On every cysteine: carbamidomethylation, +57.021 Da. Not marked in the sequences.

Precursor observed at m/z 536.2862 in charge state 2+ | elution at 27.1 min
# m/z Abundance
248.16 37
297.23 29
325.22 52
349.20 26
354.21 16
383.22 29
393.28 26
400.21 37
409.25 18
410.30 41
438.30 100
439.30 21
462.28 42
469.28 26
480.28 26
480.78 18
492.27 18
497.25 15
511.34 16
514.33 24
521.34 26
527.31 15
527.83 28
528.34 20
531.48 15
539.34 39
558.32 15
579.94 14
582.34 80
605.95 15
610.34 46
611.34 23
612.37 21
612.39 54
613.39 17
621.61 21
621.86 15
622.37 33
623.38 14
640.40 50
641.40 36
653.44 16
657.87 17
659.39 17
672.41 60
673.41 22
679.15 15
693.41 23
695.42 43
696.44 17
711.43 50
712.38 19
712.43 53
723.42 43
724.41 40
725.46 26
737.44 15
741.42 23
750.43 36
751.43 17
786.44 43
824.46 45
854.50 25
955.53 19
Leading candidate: GDLGGPIITTQ
Match confidence: almost certain
PTMs: none | Chemical formula: C46H78N12O17 | Precursor error: -2.7 ppm | Share of listed intensity explained: 29% | Backbone bonds with an ion: 6 of 10 | From protein: Heterogeneous nuclear ribonucleoprotein K (HNRNPK, P61978) | Residues: 381-391 | Organism: Homo sapiens | Cleavage: one end was not made by the enzyme
Assignments:
ion	m/z
y(2)	248.16
b(4)-H2O	325.22
y(3)	349.20
b(5)	400.21
y(4)	462.28
a(6)	469.28
b(6)	497.25
p-H2O^2	527.31
y(5)-NH3	558.32
b(7)	610.34
b(7) iso1	611.34
y(6)	672.41
y(6) iso1	673.41
b(8)	723.42
y(8)	786.44
b(9)	824.46

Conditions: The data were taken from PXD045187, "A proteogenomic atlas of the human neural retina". Taxonomy: Homo sapiens. Conditions of this sample: material: neural retina; clinical group: healthy (no visual impairment). enzyme=chymotrypsin. The mass spectrometer used for acquisition was timsTOF Pro 2. The fragment scans are low resolution (about ±0.5 m/z).